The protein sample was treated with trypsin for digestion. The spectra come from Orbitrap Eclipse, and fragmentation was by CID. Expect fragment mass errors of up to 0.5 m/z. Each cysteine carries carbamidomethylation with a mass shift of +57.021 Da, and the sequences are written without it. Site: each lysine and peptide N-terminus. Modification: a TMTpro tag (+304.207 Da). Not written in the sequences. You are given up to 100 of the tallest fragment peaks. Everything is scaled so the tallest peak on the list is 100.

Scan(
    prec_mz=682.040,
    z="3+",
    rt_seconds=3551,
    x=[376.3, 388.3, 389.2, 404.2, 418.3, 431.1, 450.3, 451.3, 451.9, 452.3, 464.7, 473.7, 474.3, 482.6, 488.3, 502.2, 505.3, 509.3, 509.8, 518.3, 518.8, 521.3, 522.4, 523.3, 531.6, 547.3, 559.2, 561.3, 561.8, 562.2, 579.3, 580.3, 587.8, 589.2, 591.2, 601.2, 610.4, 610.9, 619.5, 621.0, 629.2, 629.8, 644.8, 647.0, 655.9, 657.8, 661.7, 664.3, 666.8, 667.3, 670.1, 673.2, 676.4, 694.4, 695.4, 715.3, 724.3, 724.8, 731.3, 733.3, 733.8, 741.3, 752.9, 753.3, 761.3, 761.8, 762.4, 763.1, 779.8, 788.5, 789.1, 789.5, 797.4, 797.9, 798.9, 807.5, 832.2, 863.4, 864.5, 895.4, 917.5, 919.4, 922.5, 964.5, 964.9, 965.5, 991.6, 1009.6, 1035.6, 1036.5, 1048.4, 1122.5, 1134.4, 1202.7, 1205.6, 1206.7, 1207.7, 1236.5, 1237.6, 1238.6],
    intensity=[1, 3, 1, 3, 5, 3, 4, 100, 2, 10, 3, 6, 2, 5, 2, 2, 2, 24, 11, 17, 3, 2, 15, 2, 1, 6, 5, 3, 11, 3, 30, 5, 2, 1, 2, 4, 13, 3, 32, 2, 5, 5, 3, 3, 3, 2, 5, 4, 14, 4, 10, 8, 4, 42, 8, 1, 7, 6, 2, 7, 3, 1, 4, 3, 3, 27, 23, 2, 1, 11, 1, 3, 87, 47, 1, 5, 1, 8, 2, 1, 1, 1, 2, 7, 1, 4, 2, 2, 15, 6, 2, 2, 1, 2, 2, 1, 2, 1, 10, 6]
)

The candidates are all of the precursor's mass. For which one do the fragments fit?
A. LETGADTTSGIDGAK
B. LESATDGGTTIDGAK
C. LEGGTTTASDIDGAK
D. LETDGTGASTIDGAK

The answer is C, LEGGTTTASDIDGAK.

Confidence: 0.99
Labelled peaks: [(451.3, "y_1"), (522.4, "y_2"), (579.3, "y_3"), (694.4, "y_4"), (807.5, "y_5"), (922.5, "y_6"), (1009.6, "y_7"), (418.3, "b_1"), (547.3, "b_2"), (762.4, "b_5"), (863.4, "b_6"), (964.5, "b_7"), (1035.6, "b_8"), (518.3, "b_8(2+)"), (561.8, "b_9(2+)"), (1237.6, "b_10"), (619.5, "b_10(2+)"), (733.3, "b_12(2+)"), (761.8, "b_13(2+)"), (797.4, "b_14(2+)"), (561.3, "y_3-H2O"), (509.3, "b_8-H2O(2+)"), (610.4, "b_10-H2O(2+)"), (666.8, "b_11-H2O(2+)"), (788.5, "b_14-H2O(2+)"), (523.3, "y_2 isotope"), (580.3, "y_3 isotope"), (695.4, "y_4 isotope"), (864.5, "b_6 isotope"), (1036.5, "b_8 isotope"), (1238.6, "b_10 isotope")]